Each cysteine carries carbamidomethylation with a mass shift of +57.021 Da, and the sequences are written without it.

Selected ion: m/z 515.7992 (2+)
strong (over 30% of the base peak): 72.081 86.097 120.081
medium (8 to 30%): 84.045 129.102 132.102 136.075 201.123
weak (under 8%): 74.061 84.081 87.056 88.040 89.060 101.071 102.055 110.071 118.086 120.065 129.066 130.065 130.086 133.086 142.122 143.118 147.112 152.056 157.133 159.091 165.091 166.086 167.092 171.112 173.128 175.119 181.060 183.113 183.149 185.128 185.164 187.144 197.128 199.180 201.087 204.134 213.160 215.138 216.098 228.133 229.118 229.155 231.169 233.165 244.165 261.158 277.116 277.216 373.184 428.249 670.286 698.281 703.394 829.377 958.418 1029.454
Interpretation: none found

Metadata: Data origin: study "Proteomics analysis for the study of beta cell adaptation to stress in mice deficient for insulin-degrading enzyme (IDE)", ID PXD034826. Source species: Mus musculus. The sample: strain: NOD; material: pancreatic islets. The peptides come from proteins digested with trypsin. Run on timsTOF. The software merged each recognised isotope cluster into one peak at charge 1.